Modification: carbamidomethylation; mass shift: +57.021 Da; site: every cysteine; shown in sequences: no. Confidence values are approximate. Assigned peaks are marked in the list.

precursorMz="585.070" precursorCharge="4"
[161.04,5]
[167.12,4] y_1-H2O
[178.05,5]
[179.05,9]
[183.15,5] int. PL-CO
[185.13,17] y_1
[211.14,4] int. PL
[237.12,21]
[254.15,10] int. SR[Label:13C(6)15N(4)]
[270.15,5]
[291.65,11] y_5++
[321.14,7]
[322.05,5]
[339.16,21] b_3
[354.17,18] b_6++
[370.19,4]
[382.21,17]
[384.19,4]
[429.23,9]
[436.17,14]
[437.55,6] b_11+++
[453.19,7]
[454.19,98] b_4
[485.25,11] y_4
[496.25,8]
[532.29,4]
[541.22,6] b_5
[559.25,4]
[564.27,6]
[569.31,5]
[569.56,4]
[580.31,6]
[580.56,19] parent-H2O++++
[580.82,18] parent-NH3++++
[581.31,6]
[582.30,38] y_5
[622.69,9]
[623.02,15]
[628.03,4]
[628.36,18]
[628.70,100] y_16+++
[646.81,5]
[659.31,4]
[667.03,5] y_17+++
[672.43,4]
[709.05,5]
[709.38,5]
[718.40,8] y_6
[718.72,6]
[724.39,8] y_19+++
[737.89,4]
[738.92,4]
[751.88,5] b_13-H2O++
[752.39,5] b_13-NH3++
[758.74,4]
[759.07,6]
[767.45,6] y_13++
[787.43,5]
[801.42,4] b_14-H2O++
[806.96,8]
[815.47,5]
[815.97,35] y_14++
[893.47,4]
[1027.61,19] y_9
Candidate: R[Label:13C(6)15N(4)]GDDSR[Label:13C(6)15N(4)]PGPWR[Label:13C(6)15N(4)]PLVK[Label:13C(6)15N(2)]PGGWR[Label:13C(6)15N(4)]
Certainty: 0.99
Also possible: none
Formula: C72[13C]30H157N17[15N]18O26 | Theoretical neutral mass: 2336.2512 Da | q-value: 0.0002 | Protein match: Eukaryotic translation initiation factor 3 subunit A (EIF3A, Q14152) | Position in protein: 1160-1179 | Organism: Homo sapiens | Neutral mass: 2336.251 Da | Order not fixed by the main ion series: G2-D3, G8-R11, P12-V14, G17-W19

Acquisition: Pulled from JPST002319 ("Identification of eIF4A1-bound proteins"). The sample analysed here came from Homo sapiens. Digestion enzyme: trypsin. Instrument used: Q Exactive.